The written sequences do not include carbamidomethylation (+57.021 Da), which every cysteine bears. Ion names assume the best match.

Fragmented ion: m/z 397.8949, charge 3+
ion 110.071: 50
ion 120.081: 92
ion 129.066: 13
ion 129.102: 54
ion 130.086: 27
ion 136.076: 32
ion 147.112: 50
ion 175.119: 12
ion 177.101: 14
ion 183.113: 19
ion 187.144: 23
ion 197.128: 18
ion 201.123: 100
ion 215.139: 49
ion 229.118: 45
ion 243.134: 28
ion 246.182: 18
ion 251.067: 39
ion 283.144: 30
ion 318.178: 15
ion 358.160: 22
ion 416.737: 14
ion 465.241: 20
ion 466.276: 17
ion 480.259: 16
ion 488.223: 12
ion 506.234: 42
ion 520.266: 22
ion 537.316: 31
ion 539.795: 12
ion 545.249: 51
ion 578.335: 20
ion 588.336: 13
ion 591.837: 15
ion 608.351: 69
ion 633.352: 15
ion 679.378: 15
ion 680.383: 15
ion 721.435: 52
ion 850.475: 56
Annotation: y1-H2O at 129.10, y1-NH3 at 130.09, imm. Y at 136.08, y1 at 147.11, a2 at 201.12, internal IE-CO at 215.14, b2 at 229.12, internal IE at 243.13, internal DIE at 358.16, y7-H2O^2+ at 416.74, y3 at 466.28, y4 at 537.32, y9^2+ at 539.80, y5 at 608.35, y6 at 721.44, y7 at 850.48
Suggested sequence: LDIEIAAYRK 99%
Modifications: none; Calculated mass: 1190.6659 Da; Share of listed intensity explained: 52%; Cleavages seen: 8 of 9; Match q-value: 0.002; Neutral mass: 1190.663 Da; Cleavage: one end was not made by the enzyme

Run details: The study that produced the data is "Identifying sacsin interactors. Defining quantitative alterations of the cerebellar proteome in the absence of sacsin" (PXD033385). Species listed for the study: Homo sapiens and Mus musculus. The peptides result from digestion with trypsin. Fragmentation was carried out by HCD.